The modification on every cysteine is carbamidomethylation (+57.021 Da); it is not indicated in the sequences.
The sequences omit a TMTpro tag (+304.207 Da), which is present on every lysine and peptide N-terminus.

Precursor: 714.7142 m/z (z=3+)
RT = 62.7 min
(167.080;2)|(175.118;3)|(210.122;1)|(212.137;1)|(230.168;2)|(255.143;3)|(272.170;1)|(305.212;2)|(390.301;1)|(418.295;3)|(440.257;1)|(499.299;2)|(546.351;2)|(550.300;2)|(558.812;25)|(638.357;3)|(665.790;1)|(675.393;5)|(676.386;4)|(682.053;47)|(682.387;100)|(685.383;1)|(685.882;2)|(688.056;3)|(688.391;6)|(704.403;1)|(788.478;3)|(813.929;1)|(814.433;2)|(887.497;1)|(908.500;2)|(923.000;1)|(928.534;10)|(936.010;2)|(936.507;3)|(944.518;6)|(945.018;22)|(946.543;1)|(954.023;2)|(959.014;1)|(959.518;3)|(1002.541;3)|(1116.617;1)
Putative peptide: LQELAS(ph)PPAGRPTPAPR (secure, 99%)
Monoisotopic mass: 2141.1319 Da
Precursor mass error: -5.2 ppm
Bond coverage: 9 of 16
Protein's organism: Homo sapiens
Neutral mass: 2141.121 Da
Order not shown by the fragments: A5-S6, P7-R11, P12-T13, P14-A15
Identified fragments:
175.118 → y(1)
272.170 → y(2)
440.257 → y(4)
638.357 → y(6)
1116.617 → y(11)
558.812 → y(11)^2
418.295 → b(1)
546.351 → b(2)
675.393 → b(3)
788.478 → b(4)
255.143 → y(2)-NH3
1002.541 → y(10)-NH3
550.300 → y(11)-NH3^2
685.383 → y(14)-H3PO4^2
813.929 → y(16)-H3PO4^2
928.534 → b(6)-H3PO4
390.301 → a(1)
682.053 → precursor-H3PO4^3
305.212 → tag ion
682.387 → precursor-H3PO4^3+i
685.882 → y(14)-H3PO4^2+i
814.433 → y(16)-H3PO4^2+i

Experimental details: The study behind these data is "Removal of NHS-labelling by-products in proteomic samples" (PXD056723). Species in the dataset: Homo sapiens and Bos taurus. Proteolysis: trypsin. The instrument in this experiment was Orbitrap Ascend; ions were fragmented by HCD.